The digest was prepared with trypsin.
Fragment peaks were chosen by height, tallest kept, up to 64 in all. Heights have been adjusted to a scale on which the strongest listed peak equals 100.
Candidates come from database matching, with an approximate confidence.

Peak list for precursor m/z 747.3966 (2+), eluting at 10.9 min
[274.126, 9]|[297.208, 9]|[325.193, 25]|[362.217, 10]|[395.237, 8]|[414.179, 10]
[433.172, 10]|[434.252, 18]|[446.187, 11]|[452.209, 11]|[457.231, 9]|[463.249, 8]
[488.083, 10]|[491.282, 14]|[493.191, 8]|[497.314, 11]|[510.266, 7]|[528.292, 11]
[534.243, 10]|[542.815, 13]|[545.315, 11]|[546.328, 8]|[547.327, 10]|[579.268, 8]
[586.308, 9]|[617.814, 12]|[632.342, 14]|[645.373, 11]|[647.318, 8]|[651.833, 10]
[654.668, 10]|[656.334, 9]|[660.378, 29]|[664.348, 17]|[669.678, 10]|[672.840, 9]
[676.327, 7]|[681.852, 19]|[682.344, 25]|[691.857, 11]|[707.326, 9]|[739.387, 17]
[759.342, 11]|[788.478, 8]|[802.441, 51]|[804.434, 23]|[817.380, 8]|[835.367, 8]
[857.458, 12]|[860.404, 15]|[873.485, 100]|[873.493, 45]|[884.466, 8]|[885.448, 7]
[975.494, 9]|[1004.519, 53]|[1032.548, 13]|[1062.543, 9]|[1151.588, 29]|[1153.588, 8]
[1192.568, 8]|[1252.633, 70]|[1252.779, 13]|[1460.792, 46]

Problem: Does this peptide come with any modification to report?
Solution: No modifications to list.

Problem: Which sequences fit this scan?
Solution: {"IQTFMAAANIGQTK": 0.99}

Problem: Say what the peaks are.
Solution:
y9 873.485
y12 1252.633
y10 1004.519
y8 802.441
y11 1151.588
y6 660.378
b3-H2O 325.193
y13-NH3 2+ 682.344
y13-H2O 2+ 681.852
y12-H2O 2+ 617.814
b8-NH3 817.380
y5 546.328